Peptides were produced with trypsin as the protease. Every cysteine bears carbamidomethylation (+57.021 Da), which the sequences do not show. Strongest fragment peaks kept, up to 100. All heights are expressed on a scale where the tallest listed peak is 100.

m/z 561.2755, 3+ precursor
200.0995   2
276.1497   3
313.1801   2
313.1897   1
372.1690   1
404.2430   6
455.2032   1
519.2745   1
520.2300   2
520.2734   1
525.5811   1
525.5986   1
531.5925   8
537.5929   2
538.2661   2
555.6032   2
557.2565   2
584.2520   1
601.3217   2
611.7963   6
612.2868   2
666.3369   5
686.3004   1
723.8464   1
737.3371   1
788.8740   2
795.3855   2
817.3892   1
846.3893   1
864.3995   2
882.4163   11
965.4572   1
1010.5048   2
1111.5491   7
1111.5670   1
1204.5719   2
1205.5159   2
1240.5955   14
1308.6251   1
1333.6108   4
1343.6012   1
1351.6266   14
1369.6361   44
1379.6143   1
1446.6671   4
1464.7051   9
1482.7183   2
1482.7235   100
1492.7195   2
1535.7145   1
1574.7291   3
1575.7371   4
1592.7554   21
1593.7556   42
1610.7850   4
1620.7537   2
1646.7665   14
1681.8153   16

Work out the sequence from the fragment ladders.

The precursor ion at m/z 561.2755 carries charge 3+, so its neutral mass is 1680.805 Da.

y-ion series, C-terminus onward, starting at 19.018 (water plus a proton):
y2 276.1497: +257.1319 = possibly A + W, or E + K, or R + T
y3 404.2430: +128.0933 = K
y4 519.2745: +115.0315 = D
y5 666.3369: +147.0624 = F
y6 795.3855: +129.0486 = E
y7 882.4163: +87.0308 = S
y8 1010.5048: +128.0885 = K
y9 1111.5670: +101.0622 = T
y10 1240.5955: +129.0285 = E
y11 1369.6361: +129.0406 = E
y12 1482.7235: +113.0874 = L/I
y13 1610.7850: +128.0615 = Q
From the last y ion to the intact peptide (MH+): 71.03 = A

The b series goes from the N-terminus, and its starting value is a proton (1.007):
b2 200.0995: +199.0922 = possibly A + Q
b3 313.1897: +113.0902 = L/I
b(n) 1535.7145: +1222.5248 = a gap of unknown composition
From the last b ion to the whole peptide (MH+ - H2O): 128.09 = K

Given the precursor mass, the b ion at 1535.7145 and the y ion at 276.1497 break bonds that are 129.04 apart: E

With a calculated mass of 1680.821 Da, AQIEETKSEFDKEK is the matched peptide. These steps cannot tell L from I.

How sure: 99%
Fragment ions: 1482.72 is y12; 1369.64 is y11; 1593.76 is y13-NH3; 1592.76 is y13-H2O; 1681.82 is parent; 1240.60 is y10; 1351.63 is y11-H2O; 882.42 is y7; 1464.71 is y12-H2O; 611.80 is y10-H2O++; 404.24 is y3; 666.34 is y5; 1610.79 is y13; 276.15 is y2; 795.39 is y6; 555.60 is parent-NH3+++; 1010.50 is y8; 864.40 is y7-H2O; 612.29 is y10-NH3++; 200.10 is b2; 1535.71 is b13; 519.27 is y4; 1111.57 is y9; 313.19 is b3